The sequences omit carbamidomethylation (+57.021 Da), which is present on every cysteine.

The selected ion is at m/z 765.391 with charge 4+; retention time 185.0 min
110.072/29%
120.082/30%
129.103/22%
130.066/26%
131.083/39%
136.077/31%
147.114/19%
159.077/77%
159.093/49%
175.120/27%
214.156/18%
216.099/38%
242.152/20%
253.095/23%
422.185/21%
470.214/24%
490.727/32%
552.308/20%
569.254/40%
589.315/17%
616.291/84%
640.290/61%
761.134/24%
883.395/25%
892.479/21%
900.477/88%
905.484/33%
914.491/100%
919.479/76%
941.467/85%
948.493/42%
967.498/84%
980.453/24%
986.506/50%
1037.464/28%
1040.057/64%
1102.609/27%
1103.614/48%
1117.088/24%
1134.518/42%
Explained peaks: {"175.12": "y1", "422.19": "y3", "569.25": "y4", "640.29": "y5", "883.40": "y7", "980.45": "y8", "490.73": "y8^2", "1037.46": "y9", "1134.52": "y10", "616.29": "y11^2", "941.47": "y18^2", "900.48": "y25^3", "919.48": "y26^3", "948.49": "y27^3", "967.50": "y28^3", "986.51": "y29^3", "159.08": "b2", "216.10": "b3", "589.32": "b12^2", "914.49": "b19^2", "1040.06": "b22^2", "1117.09": "b24^2", "905.48": "b19-H2O^2", "131.08": "a2", "761.13": "precursor-NH3^4", "120.08": "immonium F", "159.09": "immonium W"}
Potential peptides:
  TGGSGPARPPWLPARPGATPPGPGWAFSCR	confident
Share of listed intensity explained: 80% | Protein match: Ras-interacting protein 1 (RASIP1, Q5U651) | Observed mass: 3057.535 Da | Stretches of unproven order: P6-L12, P13-T19, S28-C29

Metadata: Origin (species): Homo sapiens. Conditions of this sample: material: cell line; strain: TYKNU. Proteolysis: trypsin. Fragmentation technique: HCD.